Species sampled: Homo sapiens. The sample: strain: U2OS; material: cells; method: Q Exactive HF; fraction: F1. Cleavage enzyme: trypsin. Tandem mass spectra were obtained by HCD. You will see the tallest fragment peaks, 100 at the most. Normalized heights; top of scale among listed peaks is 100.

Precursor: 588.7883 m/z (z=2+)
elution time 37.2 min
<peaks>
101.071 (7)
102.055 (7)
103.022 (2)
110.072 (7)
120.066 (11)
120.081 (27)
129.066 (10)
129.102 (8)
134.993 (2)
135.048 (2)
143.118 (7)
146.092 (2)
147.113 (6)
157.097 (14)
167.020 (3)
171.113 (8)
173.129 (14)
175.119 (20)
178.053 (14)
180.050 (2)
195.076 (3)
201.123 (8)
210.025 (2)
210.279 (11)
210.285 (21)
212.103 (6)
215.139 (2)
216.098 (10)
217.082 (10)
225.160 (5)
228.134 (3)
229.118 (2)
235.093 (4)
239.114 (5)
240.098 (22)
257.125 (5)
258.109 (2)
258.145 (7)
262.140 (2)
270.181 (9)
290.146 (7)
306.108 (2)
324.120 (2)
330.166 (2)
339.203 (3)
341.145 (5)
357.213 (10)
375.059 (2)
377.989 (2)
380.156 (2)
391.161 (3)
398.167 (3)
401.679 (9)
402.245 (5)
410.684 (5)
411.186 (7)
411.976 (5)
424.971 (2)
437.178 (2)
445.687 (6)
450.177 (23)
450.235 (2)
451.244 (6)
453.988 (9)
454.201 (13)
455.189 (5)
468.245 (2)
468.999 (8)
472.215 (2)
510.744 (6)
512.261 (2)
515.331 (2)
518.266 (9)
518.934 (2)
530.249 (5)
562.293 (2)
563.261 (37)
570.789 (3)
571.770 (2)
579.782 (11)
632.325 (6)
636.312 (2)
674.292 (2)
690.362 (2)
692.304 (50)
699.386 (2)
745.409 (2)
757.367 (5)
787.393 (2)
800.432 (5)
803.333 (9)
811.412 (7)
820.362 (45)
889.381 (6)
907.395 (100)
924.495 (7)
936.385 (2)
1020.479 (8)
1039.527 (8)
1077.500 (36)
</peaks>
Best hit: VGLSQELC(cam)DR (99%)
PTMs: carbamidomethylation on C8 | Formula: C47H81N15O18S | Precursor error: +1.3 ppm | Backbone bonds with an ion: 9 of 9 | Protein match: DNA repair protein RAD51 homolog 2 (RAD51B, O15315) | Taxon: Homo sapiens | Neutral mass: 1175.562 Da | Stretches of unproven order: none
Fragment assignments:
m/z 101.071: Imm-Q
m/z 102.055: Imm-E
m/z 129.102: a2
m/z 143.118: int. GL-CO
m/z 157.097: b2
m/z 171.113: int. GL
m/z 173.129: int. LS-CO
m/z 175.119: y1
m/z 201.123: int. LS
m/z 216.098: int. SQ
m/z 240.098: int. QE-H2O
m/z 258.109: int. QE
m/z 258.145: int. GLS
m/z 270.181: b3
m/z 290.146: y2
m/z 339.203: b4-H2O
m/z 357.213: b4
m/z 401.679: y6-H2O++
m/z 410.684: y6++
m/z 445.687: y7-NH3++
m/z 450.177: y3
m/z 454.201: y7++
m/z 468.245: b5-NH3
m/z 510.744: y8++
m/z 530.249: y9-H2O++
m/z 563.261: y4
m/z 579.782: precursor-H2O++
m/z 674.292: y5-H2O
m/z 692.304: y5
m/z 803.333: y6-NH3
m/z 820.362: y6
m/z 889.381: y7-H2O
m/z 907.395: y7
m/z 1020.479: y8
m/z 1077.500: y9